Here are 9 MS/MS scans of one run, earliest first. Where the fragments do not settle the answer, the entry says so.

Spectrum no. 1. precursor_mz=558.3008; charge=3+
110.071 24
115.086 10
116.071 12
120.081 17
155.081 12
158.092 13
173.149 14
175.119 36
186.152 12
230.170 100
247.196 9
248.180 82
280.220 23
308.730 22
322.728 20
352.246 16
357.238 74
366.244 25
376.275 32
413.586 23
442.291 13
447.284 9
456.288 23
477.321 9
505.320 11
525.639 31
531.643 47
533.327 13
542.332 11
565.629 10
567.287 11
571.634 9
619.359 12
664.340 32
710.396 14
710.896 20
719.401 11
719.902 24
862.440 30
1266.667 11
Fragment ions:
  120.081 imm. F
  158.092 y1-NH3
  175.119 y1
  230.170 whole tag
  322.728 b2 2+
  357.238 b3-H3PO4 2+
  456.288 b5-H3PO4 2+
  525.639 precursor-H3PO4 3+
  533.327 b7-H3PO4 2+
  567.287 y5
  664.340 y6
  862.440 y8
Peptide: [+229.1629]-K[+229.1629]GS[+79.9663]PTPGFSTR (firm, 98%)

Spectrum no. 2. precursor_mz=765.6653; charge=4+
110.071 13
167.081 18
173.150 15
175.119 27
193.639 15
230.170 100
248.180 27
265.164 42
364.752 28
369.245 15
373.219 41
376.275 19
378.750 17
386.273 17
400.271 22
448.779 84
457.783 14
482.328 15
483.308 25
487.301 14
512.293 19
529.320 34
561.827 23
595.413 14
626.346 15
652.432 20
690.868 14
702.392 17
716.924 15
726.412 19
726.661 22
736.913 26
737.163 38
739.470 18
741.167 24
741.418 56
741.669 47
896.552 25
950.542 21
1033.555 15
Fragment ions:
  175.119 y1
  193.639 b1 2+
  230.170 whole tag
  265.164 y4 2+
  373.219 y3
  378.750 b5 2+
  386.273 b1
  448.779 b7-H3PO4 2+
  482.328 b2-NH3
  512.293 y4-NH3
  529.320 y4
  561.827 b9-H3PO4 2+
  595.413 b3-NH3
  652.432 b4-NH3
  690.868 b11-H3PO4 2+
  739.470 b5-NH3
  741.167 precursor-H3PO4 4+
  741.418 precursor-H3PO4 4+ 13C
  741.669 precursor-H3PO4 4+ 13C2
  896.552 b7-H3PO4
  950.542 y8-NH3
  1033.555 y15 2+
Peptide: [+229.1629]-RILGSAS[+79.9663]PEEEQEK[+229.1629]PILDRPTR (good, 90%)

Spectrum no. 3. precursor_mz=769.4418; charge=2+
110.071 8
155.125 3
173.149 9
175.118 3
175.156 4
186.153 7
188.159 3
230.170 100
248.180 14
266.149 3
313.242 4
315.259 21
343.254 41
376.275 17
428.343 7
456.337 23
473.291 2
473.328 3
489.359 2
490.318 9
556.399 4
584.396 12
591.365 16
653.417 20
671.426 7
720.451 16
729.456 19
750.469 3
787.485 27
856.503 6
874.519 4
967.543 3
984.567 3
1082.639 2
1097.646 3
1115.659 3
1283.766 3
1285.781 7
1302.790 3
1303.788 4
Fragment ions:
  230.170 whole tag
  315.259 a1
  343.254 b1
  376.275 y1
  428.343 a2
  456.337 b2
  473.291 y2-NH3
  490.318 y2
  556.399 a3
  584.396 b3
  591.365 y3
  653.417 b4-H3PO4
  720.451 precursor-H3PO4 2+
  750.469 b5-H3PO4
  787.485 y5
  856.503 y6-H3PO4
  984.567 y7-H3PO4
  1097.646 y8-H3PO4
Peptide: [+229.1629]-LIQS[+79.9663]PVTNK[+229.1629] (firm, 99%)

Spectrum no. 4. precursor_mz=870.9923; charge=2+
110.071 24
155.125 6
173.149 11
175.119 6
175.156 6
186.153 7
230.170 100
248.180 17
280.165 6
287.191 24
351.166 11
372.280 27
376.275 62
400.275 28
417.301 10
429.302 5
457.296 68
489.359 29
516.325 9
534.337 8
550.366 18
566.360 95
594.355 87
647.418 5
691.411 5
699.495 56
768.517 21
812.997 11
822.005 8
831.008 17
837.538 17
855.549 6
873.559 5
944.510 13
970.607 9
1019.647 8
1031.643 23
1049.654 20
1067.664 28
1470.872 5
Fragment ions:
  110.071 imm. H
  230.170 whole tag
  287.191 b1
  372.280 a2
  376.275 y1
  400.275 b2
  429.302 a3
  457.296 b3
  489.359 y2
  566.360 a4
  594.355 b4
  691.411 b5
  699.495 y4
  768.517 y5-H3PO4
  822.005 precursor-H3PO4 2+
  855.549 y6-H3PO4
  944.510 b8-H3PO4
  1049.654 y8-H3PO4
Peptide: [+229.1629]-GLGHPPSS[+79.9663]PLLK[+229.1629] (good, 95%)

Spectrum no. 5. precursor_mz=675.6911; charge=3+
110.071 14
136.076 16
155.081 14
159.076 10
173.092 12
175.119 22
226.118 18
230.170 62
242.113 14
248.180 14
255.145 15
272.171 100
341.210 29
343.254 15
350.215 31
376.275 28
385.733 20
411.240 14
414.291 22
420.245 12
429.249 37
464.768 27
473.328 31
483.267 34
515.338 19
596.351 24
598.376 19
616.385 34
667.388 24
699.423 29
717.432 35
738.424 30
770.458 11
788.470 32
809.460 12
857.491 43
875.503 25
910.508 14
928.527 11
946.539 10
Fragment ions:
  155.081 int(AT-H2O)
  159.076 int(AS)
  173.092 int(AT)
  175.119 y1
  230.170 whole tag
  255.145 y2-NH3
  272.171 y2
  343.254 b1
  414.291 b2
  483.267 y5-H3PO4
  515.338 b3
  596.351 y6-H3PO4
  598.376 b4-H2O
  616.385 b4
  667.388 y7-H3PO4
  699.423 b5-H2O
  717.432 b5
  738.424 y8-H3PO4
  770.458 b6-H2O
  788.470 b6
  809.460 y9-H3PO4
  857.491 b7-H2O
  875.503 b7
  910.508 y10-H3PO4
  928.527 b8-H2O
  946.539 b8
Peptide: [+229.1629]-IATTTASAATAAAIGAT[+79.9663]PR (firm, 99%)

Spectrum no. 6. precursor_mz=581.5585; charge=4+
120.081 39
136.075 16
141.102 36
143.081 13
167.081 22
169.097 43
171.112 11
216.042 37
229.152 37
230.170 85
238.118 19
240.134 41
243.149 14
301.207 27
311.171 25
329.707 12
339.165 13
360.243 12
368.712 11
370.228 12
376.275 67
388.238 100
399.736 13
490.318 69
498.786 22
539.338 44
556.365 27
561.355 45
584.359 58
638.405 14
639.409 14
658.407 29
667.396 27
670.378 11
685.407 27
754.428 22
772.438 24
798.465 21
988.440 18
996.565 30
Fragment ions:
  120.081 imm. F
  141.102 int(PA-CO)
  143.081 int(AA)
  169.097 int(PA)
  230.170 whole tag
  240.134 int(PAA)
  301.207 b1
  311.171 int(PAAA)
  329.707 y4 2+
  360.243 a2
  370.228 b2-H2O
  376.275 y1
  388.238 b2
  399.736 y6-H3PO4 2+
  490.318 y2
  498.786 y8-H3PO4 2+
  556.365 a4
  561.355 y3
  584.359 b4
  658.407 y4
  667.396 b5-H2O
  685.407 b5
  754.428 b6-H2O
  772.438 b6
  798.465 y6-H3PO4
  996.565 y8-H3PO4
Peptide: [+229.1629]-ASPVTSPAAAFPTAS[+79.9663]PANK[+229.1629] (firm, 98%)

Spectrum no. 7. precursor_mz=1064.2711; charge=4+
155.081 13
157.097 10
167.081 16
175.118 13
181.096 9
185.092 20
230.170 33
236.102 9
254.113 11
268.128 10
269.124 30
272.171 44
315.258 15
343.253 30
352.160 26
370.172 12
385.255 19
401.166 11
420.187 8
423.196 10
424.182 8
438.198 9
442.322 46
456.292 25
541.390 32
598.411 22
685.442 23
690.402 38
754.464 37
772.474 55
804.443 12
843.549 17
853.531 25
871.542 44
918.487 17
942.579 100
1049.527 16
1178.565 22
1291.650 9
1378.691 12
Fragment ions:
  155.081 int(PG)
  157.097 int(VG)
  167.081 int(PS-H2O)
  175.118 y1
  185.092 int(PS)
  230.170 whole tag
  269.124 int(PGN)
  272.171 y2
  315.258 a1
  343.253 b1
  370.172 int(PGNT)
  385.255 y3
  401.166 int(PTSD)
  442.322 b2
  456.292 y4
  541.390 b3
  598.411 b4
  685.442 b5
  690.402 y6
  754.464 b6-H2O
  772.474 b6
  804.443 y7
  843.549 a7
  853.531 b7-H2O
  871.542 b7
  918.487 y8
  942.579 b8
  1049.527 y9
  1178.565 y10
  1291.650 y11
  1378.691 y12
Peptide: [+229.1629]-IVVGSSVAPGNTAPSPSSPTS[+79.9663]PTSDATTSLEMNNPHAIPR (speculative, 20%); [+229.1629]-IVVGSSVAPGNTAPS[+79.9663]PSSPTSPTSDATTSLEMNNPHAIPR (speculative, 20%); [+229.1629]-IVVGSSVAPGNTAPSPSS[+79.9663]PTSPTSDATTSLEMNNPHAIPR (speculative, 20%); [+229.1629]-IVVGSSVAPGNTAPSPSSPTSPTS[+79.9663]DATTSLEMNNPHAIPR (speculative, 5%)

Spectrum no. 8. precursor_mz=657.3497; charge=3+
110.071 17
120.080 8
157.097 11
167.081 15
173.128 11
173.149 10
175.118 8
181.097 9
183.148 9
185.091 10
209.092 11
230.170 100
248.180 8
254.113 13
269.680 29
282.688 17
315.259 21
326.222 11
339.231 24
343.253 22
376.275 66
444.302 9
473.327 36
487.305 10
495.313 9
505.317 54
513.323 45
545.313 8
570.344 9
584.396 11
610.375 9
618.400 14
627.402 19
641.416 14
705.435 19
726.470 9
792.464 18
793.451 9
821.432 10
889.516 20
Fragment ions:
  157.097 int(PS-CO)
  167.081 int(PS-H2O)
  185.091 int(PS)
  230.170 whole tag
  315.259 a1
  343.253 b1
  376.275 y1
  444.302 b2
  487.305 y2-H2O
  505.317 y2
  513.323 b3-H3PO4
  610.375 b4-H3PO4
  618.400 y3
  705.435 y4
  792.464 y5
  821.432 b5
  889.516 y6
Peptide: [+229.1629]-ITS[+79.9663]PLMEPSSIEK[+229.1629] (firm, 99%)

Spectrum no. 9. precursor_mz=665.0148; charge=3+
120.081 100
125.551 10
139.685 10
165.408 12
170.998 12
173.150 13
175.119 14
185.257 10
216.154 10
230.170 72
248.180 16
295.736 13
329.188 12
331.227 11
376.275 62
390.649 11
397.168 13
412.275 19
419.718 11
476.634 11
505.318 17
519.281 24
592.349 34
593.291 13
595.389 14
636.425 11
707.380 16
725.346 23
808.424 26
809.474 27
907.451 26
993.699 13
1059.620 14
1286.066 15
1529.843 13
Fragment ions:
  120.081 imm. F
  230.170 whole tag
  376.275 y1
  397.168 b1
  412.275 b2-H3PO4
  505.318 y2
  592.349 y3
  593.291 b3-H2O
  707.380 y4
  725.346 b4
  808.424 y5
  907.451 b6-H2O
Peptide: [+229.1629]-S[+79.9663]LTNLSFLTDSEK[+229.1629] (firm, 98%)

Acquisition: Species of origin: Homo sapiens. Conditions of this sample: strain: HuCCT1; material: biliary tract cancer cells; extract: IMAC phosphopeptide enrichment. Protein digestion was performed with trypsin. The mass spectrometer used for acquisition was Q Exactive.